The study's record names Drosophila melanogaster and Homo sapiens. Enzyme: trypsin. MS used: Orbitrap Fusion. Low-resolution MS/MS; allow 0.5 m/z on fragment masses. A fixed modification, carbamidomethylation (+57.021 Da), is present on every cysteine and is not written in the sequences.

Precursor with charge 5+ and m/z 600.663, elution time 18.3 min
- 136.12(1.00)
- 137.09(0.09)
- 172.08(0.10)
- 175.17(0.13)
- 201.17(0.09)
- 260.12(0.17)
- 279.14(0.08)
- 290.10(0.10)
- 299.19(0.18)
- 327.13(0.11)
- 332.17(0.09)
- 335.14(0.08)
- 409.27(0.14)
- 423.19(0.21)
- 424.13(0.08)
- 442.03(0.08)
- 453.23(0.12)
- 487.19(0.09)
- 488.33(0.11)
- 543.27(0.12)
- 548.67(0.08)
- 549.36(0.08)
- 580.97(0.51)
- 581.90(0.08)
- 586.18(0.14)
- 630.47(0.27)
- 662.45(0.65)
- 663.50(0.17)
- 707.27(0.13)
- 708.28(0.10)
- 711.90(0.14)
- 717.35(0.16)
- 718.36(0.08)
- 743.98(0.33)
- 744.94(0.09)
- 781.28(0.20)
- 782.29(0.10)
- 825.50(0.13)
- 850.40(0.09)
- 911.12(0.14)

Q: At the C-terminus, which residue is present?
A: R, arginine.

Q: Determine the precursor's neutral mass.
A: 2998.279 Da, the result of (m/z minus 1.00728) times 5.

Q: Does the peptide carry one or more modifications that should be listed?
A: Yes. Modification entry: oxidation on M20.

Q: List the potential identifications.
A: VCYYYDSDIGNYYYGQGHPM(ox)KPHR [0.99]

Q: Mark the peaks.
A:
- 136.12: Y immonium
- 662.45: y11^2
- 580.97: y10^2
- 743.98: y12^2
- 423.19: b3
- 781.28: y6
- 260.12: b2
- 911.12: y15^2
- 586.18: b4
- 409.27: y3
- 175.17: y1
- 825.50: y13^2
- 488.33: y8^2
- 782.29: y6+i
- 424.13: b3+i

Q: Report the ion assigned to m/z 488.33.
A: It is y8^2 at m/z 488.33: the last 8 residues (GHPMKPHR), charge 2+.

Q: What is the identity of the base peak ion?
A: The ion Y immonium gives the peak at m/z 136.12; it corresponds to the immonium ion of tyrosine.

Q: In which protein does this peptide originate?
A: Histone deacetylase HDAC1 (HDAC1, Q94517, Drosophila melanogaster), residues 9 to 32 (not unique: other genes encoding it, 1).

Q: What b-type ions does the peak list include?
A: b2, b3 and b4.